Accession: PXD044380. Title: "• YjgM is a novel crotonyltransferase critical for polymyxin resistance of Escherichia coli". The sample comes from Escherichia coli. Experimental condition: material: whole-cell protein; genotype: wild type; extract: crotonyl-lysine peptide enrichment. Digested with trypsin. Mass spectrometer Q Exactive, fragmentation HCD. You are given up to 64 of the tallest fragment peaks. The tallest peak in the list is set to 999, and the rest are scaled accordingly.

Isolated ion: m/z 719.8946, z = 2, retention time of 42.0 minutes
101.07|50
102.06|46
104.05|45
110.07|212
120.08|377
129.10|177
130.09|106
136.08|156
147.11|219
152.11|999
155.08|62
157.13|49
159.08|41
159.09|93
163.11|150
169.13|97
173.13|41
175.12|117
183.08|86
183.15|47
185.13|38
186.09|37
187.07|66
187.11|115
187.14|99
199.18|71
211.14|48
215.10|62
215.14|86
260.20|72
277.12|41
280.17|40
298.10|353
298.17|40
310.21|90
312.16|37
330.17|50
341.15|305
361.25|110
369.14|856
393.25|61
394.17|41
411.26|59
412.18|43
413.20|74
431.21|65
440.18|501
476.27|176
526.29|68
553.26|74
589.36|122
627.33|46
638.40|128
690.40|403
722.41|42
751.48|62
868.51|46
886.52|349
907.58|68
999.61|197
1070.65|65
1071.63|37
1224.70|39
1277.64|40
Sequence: (pyro)-QADAALK(cr)TLDTIK
Probability correct: 99%
PTMs: cyclisation to pyroglutamate on the N-terminus and crotonylation on K7; Calculated monoisotopic mass: 1437.7715 Da; Mass error: +2.2 ppm; Backbone bonds with an ion: 11 of 12; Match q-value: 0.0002; Precursor neutral mass: 1437.775 Da
Ion assignments:
mz,ion
369.14,b4
440.18,b5
690.40,y6
298.10,b3
886.52,y7
341.15,a4
147.11,y1
999.61,y8
129.10,y1-18
476.27,y4
589.36,y5
361.25,y3
130.09,y1-17
187.14,int TL-28
310.21,int LK(cr)
183.08,b2
215.14,int TL
553.26,b6
260.20,y2
526.29,int K(cr)TLD
187.07,int AD
431.21,int TLDT
1070.65,y9
155.08,a2
393.25,int LK(cr)T-18
411.26,int LK(cr)T
330.17,int TLD
101.07,imm. Q
157.13,int AL-28
868.51,y7-18
412.18,a5
159.08,int AD-28
280.17,int K(cr)T-18
298.17,int K(cr)T
185.13,int AL
312.16,int TLD-18